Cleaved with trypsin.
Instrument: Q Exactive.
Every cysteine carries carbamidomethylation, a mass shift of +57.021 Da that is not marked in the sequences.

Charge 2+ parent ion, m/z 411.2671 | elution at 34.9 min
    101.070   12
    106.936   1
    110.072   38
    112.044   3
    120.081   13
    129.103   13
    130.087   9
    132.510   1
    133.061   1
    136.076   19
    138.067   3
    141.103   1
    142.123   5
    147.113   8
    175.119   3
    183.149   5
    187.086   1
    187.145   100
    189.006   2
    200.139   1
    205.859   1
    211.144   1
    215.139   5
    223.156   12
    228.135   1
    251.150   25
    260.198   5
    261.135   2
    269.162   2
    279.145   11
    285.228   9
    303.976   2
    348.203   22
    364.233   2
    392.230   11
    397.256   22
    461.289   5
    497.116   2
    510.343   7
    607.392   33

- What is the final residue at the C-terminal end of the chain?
  It is lysine (K).

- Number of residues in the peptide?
  Its length is 7 residues.

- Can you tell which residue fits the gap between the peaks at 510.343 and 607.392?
  The separation is 97.049, consistent with proline (P) at residue mass 97.053.

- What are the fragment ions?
  - 147.113: y1
- 260.198: y2
- 397.256: y3
- 510.343: y4
- 607.392: y5
- 215.139: b2
- 129.103: y1-H2O
- 130.087: y1-NH3
- 187.145: a2
- 183.149: internal-LP-CO
- 211.144: internal-LP
- 223.156: internal-IH-CO
- 251.150: internal-IH
- 348.203: internal-PIH
- 364.233: internal-IHL
- 461.289: internal-LPIH
- 110.072: immonium H

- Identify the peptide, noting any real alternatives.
  1) TLPIHLK 98%

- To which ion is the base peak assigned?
  The ion a2 gives the peak at m/z 187.145; it corresponds to the first 2 residues (TL), charge 1+, minus CO.

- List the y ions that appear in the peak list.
  y1, y2, y3, y4 and y5.

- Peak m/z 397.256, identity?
  The peak at m/z 397.256 belongs to y3, i.e. the last 3 residues (HLK), charge 1+.

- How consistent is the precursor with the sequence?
  Calculation gives m/z 411.2658, hence an error of +3.1 ppm.